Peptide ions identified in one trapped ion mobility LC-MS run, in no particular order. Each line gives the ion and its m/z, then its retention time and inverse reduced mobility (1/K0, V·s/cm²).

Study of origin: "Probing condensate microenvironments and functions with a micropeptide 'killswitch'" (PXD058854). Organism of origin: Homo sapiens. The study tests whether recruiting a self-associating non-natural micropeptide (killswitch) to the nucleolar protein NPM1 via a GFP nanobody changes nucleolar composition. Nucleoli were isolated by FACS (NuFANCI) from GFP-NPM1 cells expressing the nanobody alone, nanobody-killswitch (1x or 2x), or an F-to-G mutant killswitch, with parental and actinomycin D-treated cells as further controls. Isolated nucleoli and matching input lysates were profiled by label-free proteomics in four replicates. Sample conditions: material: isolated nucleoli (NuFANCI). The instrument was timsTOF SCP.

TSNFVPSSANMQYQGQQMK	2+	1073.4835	30.3	1.200
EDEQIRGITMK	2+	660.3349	25.1	0.945
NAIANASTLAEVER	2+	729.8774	31.6	0.996
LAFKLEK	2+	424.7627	25.7	0.796
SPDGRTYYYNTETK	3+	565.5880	16.4	0.802
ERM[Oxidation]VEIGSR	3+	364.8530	12.7	0.714
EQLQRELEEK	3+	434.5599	17.2	0.703
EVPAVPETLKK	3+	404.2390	23.4	0.724
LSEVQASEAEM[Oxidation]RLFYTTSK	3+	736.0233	37.0	0.936
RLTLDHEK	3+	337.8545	11.9	0.662
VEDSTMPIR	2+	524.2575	20.6	0.815
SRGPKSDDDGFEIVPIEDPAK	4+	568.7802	36.2	0.891
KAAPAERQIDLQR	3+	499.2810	15.2	0.801
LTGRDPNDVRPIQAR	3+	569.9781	16.4	0.855
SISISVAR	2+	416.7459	25.1	0.765
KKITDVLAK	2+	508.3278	18.0	0.837
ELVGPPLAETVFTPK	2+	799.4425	48.4	1.103
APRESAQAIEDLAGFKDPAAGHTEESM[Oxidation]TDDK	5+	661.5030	33.6	0.962
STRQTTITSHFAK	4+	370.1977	15.4	0.709
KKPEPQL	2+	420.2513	13.3	0.747
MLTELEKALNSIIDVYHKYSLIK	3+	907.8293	62.9	1.154
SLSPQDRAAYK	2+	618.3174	13.7	0.895
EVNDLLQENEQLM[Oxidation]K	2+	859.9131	31.9	1.062
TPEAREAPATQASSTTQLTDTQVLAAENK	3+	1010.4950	30.3	1.071
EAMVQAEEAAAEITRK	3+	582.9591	34.2	0.879
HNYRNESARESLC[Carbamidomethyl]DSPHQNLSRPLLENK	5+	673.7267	21.6	0.905
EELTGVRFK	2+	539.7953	23.5	0.854
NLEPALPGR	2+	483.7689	26.6	0.766
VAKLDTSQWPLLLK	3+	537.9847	46.6	0.836
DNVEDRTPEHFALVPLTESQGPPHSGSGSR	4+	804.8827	35.9	1.011
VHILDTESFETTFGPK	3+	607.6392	41.8	0.803
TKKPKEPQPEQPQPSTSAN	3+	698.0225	11.7	0.848
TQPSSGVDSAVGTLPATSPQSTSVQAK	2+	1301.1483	30.8	1.347
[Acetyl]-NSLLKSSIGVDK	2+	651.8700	24.3	0.983
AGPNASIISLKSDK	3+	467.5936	26.3	0.790
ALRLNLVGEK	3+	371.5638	30.1	0.685
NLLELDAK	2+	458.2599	23.7	0.796
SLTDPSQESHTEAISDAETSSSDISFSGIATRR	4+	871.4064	36.8	1.029
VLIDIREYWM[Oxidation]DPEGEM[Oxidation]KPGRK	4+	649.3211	40.0	0.824
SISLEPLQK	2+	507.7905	31.6	0.832
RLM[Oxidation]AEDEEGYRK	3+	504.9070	11.8	0.790
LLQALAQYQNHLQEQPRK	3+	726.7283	32.0	0.938
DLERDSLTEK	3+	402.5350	16.6	0.687
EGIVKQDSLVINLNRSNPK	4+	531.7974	32.1	0.854
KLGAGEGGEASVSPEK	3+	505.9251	14.3	0.785
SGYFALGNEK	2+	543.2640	28.7	0.861
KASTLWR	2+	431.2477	16.8	0.759
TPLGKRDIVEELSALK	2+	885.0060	39.4	1.117